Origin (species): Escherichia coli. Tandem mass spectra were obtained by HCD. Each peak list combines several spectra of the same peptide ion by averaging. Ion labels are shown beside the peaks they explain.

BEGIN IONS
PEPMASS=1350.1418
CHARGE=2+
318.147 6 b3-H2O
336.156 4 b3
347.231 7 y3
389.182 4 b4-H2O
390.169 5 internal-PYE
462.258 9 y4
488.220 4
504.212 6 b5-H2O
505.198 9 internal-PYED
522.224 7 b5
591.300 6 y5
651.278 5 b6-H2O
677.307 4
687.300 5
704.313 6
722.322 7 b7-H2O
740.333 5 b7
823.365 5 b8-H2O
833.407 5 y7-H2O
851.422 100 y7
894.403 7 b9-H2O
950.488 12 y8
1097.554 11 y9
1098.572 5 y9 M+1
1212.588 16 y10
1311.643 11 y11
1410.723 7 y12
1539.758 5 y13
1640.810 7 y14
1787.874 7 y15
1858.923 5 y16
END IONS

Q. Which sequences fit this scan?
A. TSFADFATAFTEVVDFVPYEDSLK (99%)

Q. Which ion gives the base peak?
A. m/z 851.422 represents y7, namely the last 7 residues (PYEDSLK), charge 1+.